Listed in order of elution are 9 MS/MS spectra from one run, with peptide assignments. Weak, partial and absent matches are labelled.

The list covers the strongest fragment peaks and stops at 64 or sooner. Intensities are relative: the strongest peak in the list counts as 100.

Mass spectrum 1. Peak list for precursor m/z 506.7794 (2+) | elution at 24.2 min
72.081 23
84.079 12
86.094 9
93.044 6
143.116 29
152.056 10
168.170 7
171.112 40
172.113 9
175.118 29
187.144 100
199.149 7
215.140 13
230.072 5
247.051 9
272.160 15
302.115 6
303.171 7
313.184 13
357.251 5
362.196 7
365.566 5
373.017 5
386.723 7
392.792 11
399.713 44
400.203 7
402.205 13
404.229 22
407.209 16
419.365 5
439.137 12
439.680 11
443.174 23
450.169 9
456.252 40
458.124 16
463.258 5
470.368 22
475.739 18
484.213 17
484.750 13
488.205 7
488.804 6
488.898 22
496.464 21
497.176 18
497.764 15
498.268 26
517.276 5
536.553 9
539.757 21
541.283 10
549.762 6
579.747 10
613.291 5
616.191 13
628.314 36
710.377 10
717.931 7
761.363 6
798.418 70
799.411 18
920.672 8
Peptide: TLGLSHTQR (firm)
Calculated mass: 1011.5461 Da
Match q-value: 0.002
Neutral mass: 1011.544 Da
Marked peaks: y1 = 175.118 | y3 = 404.229 | y4 = 541.283 | y5 = 628.314 | y7 = 798.418 | y7²⁺ = 399.713 | y8²⁺ = 456.252 | b2 = 215.140 | b3 = 272.160 | b7 = 710.377 | y6-H2O²⁺ = 362.196 | a2 = 187.144 | parent-NH3²⁺ = 498.268 | internal LG-CO = 143.116 | internal LG = 171.112

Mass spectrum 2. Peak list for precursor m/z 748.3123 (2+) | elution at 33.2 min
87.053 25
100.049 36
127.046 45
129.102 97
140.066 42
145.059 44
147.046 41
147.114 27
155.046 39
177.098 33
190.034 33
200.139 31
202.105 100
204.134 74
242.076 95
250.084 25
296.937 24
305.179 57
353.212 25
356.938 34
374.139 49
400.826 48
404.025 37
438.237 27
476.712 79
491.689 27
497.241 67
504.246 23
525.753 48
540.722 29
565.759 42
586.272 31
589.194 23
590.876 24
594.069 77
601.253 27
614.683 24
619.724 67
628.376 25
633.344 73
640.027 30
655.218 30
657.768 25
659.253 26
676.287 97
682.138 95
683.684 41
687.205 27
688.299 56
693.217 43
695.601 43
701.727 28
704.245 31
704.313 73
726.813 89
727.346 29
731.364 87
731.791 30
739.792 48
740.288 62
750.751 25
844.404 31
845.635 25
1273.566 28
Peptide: [Carbamyl]-TDNYDGVHDMTGK (good)
Calculated mass: 1494.6045 Da
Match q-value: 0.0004
Source protein: Halocyanin (hcp5, I3R3N3)
Neutral mass: 1494.610 Da
Marked peaks: y1 = 147.114 | y2 = 204.134 | y3 = 305.179 | y6 = 688.299 | y8 = 844.404 | y12²⁺ = 676.287 | b1 = 145.059 | y1-H2O = 129.102 | b2-H2O = 242.076 | parent-NH3²⁺ = 739.792 | parent-NH3²⁺+i = 740.288

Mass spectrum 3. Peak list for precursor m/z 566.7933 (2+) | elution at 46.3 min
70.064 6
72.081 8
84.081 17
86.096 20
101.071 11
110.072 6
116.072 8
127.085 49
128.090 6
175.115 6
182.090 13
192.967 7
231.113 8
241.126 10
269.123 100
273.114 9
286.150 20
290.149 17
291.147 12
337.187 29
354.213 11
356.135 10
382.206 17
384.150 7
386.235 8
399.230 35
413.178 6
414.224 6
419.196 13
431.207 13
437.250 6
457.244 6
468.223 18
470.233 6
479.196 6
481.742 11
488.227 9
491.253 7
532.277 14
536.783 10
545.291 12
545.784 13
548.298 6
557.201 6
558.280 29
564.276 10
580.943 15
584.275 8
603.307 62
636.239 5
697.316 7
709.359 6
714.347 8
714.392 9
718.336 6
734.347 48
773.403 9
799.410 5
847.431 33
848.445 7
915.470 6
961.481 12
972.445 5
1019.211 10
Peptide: K[Carbamyl]NLMAIEDR (good)
Calculated mass: 1131.5706 Da
Source protein: A-type ATP synthase subunit D (atpD, I3R1D4)
Neutral mass: 1131.572 Da
Marked peaks: y2 = 290.149 | y3 = 419.196 | y4 = 532.277 | y5 = 603.307 | y6 = 734.347 | y7 = 847.431 | y8 = 961.481 | b2 = 286.150 | b3 = 399.230 | b6 = 714.392 | b2-NH3 = 269.123 | b3-NH3 = 382.206 | b5-NH3 = 584.275 | parent-NH3²⁺ = 558.280 | L/I immonium = 86.096

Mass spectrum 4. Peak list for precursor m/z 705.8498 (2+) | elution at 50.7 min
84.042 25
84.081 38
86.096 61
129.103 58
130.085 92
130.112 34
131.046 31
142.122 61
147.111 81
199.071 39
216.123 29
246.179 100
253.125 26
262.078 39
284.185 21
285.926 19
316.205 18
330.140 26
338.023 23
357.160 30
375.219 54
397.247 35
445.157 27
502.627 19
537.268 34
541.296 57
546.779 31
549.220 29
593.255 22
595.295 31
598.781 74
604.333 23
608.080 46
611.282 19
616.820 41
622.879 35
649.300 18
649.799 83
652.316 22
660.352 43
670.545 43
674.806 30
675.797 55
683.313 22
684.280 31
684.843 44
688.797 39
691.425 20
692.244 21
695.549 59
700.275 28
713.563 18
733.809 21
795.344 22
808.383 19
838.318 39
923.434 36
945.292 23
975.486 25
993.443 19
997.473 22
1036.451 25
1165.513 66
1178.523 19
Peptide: LTC[Carbamidomethyl]IGSPVADEVK with a sodium ion in place of a proton (+21.982 Da) (unlocalised) (good)
Source protein: (2Fe-2S)-binding protein (fdx, I3R8W4)
Neutral mass: 1409.685 Da
Marked peaks: y1 = 147.111 | y2 = 246.179 | y3 = 375.219 | y9 = 923.434 | y11²⁺ = 598.781 | y12²⁺ = 649.300 | b10 = 1036.451 | b11 = 1165.513 | y1-NH3 = 130.085 | y11-H2O = 1178.523 | b3-H2O = 357.160 | E-H2O immonium = 84.042 | K-NH3 immonium = 84.081 | L/I immonium = 86.096

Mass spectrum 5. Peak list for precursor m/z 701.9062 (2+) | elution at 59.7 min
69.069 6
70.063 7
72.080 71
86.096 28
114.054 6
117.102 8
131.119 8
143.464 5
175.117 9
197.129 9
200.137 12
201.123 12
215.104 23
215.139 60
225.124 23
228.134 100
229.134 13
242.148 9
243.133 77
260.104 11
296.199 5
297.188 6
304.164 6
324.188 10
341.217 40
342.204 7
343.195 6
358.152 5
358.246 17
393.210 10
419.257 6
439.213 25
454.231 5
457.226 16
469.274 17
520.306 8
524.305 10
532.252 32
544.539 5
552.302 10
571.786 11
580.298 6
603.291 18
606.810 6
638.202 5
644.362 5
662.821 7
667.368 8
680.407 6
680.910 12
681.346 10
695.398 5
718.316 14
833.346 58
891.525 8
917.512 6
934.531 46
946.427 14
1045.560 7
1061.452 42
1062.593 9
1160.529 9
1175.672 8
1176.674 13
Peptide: VQLQPVAFTTK[Carbamyl]K (fair); VQLQPVAFTTKK[Carbamyl] (speculative)
Localization is not certain.
Source protein: Small ribosomal subunit protein eS1 (rps3AR, I3R3R3)
Neutral mass: 1401.798 Da
Marked peaks, taking the likeliest candidate: y3 = 419.257 | y4 = 520.306 | y5 = 667.368 | y8 = 934.531 | y9 = 1062.593 | y10 = 1175.672 | b2 = 228.134 | b3 = 341.217 | b4 = 469.274 | y8-NH3 = 917.512 | y9-NH3 = 1045.560 | b3-NH3 = 324.188 | a2 = 200.137 | P immonium = 70.063 | V immonium = 72.080 | L/I immonium = 86.096

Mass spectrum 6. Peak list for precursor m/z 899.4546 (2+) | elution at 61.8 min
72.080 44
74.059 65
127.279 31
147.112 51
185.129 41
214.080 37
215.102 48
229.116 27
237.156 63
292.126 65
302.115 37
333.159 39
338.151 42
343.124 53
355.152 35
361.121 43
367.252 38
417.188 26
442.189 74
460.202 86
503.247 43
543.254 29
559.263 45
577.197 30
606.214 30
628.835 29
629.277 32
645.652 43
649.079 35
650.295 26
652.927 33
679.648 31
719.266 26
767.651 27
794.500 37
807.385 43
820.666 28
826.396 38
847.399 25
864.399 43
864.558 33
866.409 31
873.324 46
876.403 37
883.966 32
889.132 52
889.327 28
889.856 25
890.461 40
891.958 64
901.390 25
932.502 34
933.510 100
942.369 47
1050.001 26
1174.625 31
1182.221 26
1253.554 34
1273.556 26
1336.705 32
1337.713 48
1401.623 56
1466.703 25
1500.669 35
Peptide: AIIVQNDGEYAGVIGEK with a sodium ion in place of a proton (+21.982 Da) (unlocalised) (tentative)
Neutral mass: 1796.895 Da
Marked peaks: y1 = 147.112 | y12 = 1273.556 | y13 = 1401.623 | y14 = 1500.669 | y15²⁺ = 807.385 | b2 = 185.129 | b12 = 1253.554 | y10-NH3²⁺ = 503.247 | parent-H2O²⁺ = 890.461 | V immonium = 72.080

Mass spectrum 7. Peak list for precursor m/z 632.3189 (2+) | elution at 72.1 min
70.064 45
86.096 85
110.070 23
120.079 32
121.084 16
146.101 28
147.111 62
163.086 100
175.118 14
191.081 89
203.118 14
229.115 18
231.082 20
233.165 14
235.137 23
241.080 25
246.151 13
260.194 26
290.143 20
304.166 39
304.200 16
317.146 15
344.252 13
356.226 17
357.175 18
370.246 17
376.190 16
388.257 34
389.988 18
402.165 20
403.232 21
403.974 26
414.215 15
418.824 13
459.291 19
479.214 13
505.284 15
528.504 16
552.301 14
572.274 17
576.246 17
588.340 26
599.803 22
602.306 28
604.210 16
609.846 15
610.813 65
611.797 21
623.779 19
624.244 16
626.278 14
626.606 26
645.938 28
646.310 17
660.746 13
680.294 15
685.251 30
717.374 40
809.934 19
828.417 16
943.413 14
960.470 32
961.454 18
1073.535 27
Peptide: [Carbamyl]-FLDQEEAQLK (good)
Calculated mass: 1262.6143 Da
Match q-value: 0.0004
Neutral mass: 1262.623 Da
Marked peaks: y1 = 147.111 | y2 = 260.194 | y3 = 388.257 | y4 = 459.291 | y5 = 588.340 | y6 = 717.374 | y8 = 960.470 | y9 = 1073.535 | b1 = 191.081 | b2 = 304.166 | y3-H2O = 370.246 | y7-NH3 = 828.417 | y7-H2O²⁺ = 414.215 | a1 = 163.086 | internal LDQ = 357.175 | L/I immonium = 86.096 | F immonium = 120.079

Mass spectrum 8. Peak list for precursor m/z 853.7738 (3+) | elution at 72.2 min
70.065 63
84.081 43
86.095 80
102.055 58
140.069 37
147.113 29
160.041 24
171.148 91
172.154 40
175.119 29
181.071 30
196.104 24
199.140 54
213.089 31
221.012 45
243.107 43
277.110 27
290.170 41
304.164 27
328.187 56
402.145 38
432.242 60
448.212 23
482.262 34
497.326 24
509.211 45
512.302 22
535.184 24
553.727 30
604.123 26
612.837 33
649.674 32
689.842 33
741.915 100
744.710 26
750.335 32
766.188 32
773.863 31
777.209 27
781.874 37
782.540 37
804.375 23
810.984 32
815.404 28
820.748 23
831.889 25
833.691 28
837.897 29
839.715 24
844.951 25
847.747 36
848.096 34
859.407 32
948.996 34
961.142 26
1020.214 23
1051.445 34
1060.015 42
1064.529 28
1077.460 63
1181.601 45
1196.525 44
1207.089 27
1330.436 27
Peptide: VVELAEQGNDPSQIGLALRDEGVK + a sodium ion in place of a proton (+21.982 Da) (site open) (tentative)
Neutral mass: 2558.300 Da
Marked peaks: y1 = 147.113 | y4 = 432.242 | y14²⁺ = 741.915 | y18²⁺ = 948.996 | y20²⁺ = 1060.015 | y21³⁺ = 744.710 | y23³⁺ = 820.748 | b2 = 199.140 | b3 = 328.187 | b5 = 512.302 | b10 = 1077.460 | b20²⁺ = 1064.529 | b23²⁺ = 1207.089 | a2 = 171.148 | parent-H2O³⁺ = 847.747 | parent-NH3³⁺ = 848.096 | P immonium = 70.065 | K-NH3 immonium = 84.081 | L/I immonium = 86.095 | E immonium = 102.055

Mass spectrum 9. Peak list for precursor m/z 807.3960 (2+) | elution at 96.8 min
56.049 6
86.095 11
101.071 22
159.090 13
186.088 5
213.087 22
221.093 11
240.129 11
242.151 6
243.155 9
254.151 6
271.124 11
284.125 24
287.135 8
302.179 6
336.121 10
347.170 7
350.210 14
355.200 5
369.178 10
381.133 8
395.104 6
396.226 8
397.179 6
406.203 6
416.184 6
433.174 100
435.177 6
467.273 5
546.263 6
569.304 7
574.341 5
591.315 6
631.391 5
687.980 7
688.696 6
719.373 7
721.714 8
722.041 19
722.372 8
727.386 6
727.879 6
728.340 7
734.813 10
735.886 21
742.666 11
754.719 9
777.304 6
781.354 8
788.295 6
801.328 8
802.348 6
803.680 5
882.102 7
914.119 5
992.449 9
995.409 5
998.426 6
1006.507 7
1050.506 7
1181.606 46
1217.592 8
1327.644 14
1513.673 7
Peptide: SAQFPLHTWLPDAM (tentative)
Neutral mass: 1612.777 Da
Marked peaks: y2 = 221.093 | y3 = 336.121 | y4 = 433.174 | y5 = 546.263 | y11 = 1327.644 | b3 = 287.135 | b10 = 1181.606 | b10²⁺ = 591.315 | b9-H2O = 1050.506 | internal PDA = 284.125 | internal AQF = 347.170 | L/I immonium = 86.095 | Q immonium = 101.071 | W immonium = 159.090

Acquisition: Sample organism: Haloferax mediterranei ATCC 33500. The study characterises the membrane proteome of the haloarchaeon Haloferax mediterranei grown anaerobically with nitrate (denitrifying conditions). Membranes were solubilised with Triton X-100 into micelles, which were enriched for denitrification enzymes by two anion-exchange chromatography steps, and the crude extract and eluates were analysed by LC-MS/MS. The sample was digested using trypsin. Peptides were fragmented with CID.